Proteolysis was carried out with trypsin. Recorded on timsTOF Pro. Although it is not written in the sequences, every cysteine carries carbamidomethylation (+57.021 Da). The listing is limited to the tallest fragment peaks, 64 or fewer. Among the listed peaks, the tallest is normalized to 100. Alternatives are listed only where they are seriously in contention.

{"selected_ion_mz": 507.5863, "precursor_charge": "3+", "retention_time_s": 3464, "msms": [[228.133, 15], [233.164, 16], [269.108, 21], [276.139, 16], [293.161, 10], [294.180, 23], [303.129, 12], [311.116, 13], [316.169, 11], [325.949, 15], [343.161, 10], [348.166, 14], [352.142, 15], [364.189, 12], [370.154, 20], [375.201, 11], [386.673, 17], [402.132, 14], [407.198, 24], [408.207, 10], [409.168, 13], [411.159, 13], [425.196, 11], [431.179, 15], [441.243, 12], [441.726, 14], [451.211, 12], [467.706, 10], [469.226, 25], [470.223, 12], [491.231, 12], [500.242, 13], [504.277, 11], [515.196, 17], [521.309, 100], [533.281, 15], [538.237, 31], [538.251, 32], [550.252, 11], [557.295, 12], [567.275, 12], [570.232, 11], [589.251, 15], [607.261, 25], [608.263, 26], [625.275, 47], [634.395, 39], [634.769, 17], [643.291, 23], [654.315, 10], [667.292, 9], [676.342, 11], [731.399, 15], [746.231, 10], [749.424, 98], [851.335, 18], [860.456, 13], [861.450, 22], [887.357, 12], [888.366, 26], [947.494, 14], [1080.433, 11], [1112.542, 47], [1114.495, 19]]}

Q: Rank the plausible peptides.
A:
- MHTVSSEDLNLFK: very high, 99%

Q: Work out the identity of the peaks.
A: 269.108 -> b2 | 294.180 -> y2 | 343.161 -> internal DLN | 352.142 -> b3-H2O | 370.154 -> b3 | 386.673 -> b7++ | 451.211 -> b4-H2O | 469.226 -> b4 | 504.277 -> y4-NH3 | 521.309 -> y4 | 538.251 -> b5-H2O | 625.275 -> b6-H2O | 634.395 -> y5 | 643.291 -> b6 | 731.399 -> y6-H2O | 749.424 -> y6 | 860.456 -> y7-H2O | 861.450 -> y7-NH3 | 887.357 -> b8 | 947.494 -> y8-H2O | 1114.495 -> b10

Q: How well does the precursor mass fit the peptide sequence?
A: A theoretical m/z of 507.5853 puts the error at +2.0 ppm.